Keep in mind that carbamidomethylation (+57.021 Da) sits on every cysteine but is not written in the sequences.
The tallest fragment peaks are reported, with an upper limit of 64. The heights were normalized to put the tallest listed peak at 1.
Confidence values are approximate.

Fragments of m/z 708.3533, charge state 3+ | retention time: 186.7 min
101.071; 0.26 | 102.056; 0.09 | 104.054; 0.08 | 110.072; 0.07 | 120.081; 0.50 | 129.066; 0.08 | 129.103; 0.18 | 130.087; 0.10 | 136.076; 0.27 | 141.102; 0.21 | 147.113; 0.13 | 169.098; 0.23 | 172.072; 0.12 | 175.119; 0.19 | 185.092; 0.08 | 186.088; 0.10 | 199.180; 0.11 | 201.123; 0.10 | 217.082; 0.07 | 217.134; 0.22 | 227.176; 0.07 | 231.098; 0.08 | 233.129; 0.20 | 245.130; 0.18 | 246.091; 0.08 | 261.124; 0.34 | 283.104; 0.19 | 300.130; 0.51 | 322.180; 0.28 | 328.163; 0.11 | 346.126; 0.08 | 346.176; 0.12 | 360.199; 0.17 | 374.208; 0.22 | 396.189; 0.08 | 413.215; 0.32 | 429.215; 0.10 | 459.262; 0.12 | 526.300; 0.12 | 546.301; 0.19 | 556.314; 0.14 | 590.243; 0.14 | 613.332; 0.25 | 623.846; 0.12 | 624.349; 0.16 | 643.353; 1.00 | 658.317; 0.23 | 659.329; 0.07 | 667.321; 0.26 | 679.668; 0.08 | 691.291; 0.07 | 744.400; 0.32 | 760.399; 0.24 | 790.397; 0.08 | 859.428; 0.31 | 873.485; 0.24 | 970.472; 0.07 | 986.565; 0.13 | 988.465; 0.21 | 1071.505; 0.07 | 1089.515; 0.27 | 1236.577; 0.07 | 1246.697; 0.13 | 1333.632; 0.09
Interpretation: NGQLIYTPFTEDTPSVGQR
ID confidence: high
Precursor error: +2.3 ppm | Explained intensity: 67% | Protein: Presenilin-2 (PSEN2, P49810) | Residues: 116-134 | Organism: Homo sapiens | Order taken from the database: N1-G2, Y6-T7, G17-Q18
Annotation: 643.353 = y6, 300.130 = b3, 120.081 = imm. F, 413.215 = b4, 744.400 = y7, 859.428 = y8, 322.180 = y6^2, 1089.515 = y10, 136.076 = imm. Y, 101.071 = imm. Q, 667.321 = y12^2, 658.317 = y12-H2O^2, 217.134 = internal PF-CO, 988.465 = y9, 175.119 = y1, 546.301 = y5, 283.104 = b3-NH3, 245.130 = internal PF, 360.199 = y3, 590.243 = internal PFTED, 172.072 = b2, 526.300 = b5, 346.176 = internal TPF, 459.262 = y4, 328.163 = internal TPF-H2O, 199.180 = internal LI-CO, 186.088 = internal GQ, 1333.632 = y12, 102.056 = imm. E, 346.126 = internal TED, 396.189 = b4-NH3, 185.092 = internal PS, 231.098 = internal TE, 217.082 = internal DT, 970.472 = y9-H2O, 227.176 = internal LI, 691.291 = internal PFTEDT, 1236.577 = y11, 1071.505 = y10-H2O

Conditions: The sample under study is from Homo sapiens. The sample: material: cell line; strain: IGROV1CP. Cleavage enzyme: trypsin. The data were collected using HCD fragmentation.